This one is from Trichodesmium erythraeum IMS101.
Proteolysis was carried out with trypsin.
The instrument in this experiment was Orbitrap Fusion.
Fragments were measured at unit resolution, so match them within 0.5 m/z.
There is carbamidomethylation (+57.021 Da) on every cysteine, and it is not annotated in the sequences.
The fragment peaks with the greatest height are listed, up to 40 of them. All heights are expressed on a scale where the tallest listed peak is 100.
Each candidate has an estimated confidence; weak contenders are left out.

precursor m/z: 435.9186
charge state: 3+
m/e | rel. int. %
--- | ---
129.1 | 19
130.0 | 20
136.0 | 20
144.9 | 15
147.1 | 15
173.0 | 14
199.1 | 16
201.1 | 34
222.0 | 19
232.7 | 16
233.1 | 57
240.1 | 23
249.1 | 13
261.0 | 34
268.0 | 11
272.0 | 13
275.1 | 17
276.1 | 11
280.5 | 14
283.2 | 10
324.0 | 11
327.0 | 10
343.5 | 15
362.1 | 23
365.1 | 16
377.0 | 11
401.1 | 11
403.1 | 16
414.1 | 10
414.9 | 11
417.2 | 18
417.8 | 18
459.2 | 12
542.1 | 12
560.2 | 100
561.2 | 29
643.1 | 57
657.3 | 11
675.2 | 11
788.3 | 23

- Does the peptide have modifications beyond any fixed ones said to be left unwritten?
  No modifications to list.

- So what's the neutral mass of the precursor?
  Result 1304.734 Da; calc: (m/z − 1.00728) × 3.

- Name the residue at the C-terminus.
  K, lysine.

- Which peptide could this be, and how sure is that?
  GSLFLLDPTSKK, 99%

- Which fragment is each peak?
  y1-H2O at 129.1, y1-NH3 at 130.0, b2 at 144.9, y1 at 147.1, b3-H2O at 240.1, y2 at 275.1, y5 2+ at 280.5, y3 at 362.1, y11 3+ at 417.2, y5 at 560.2, y5 13C at 561.2, y6 at 675.2, y7 at 788.3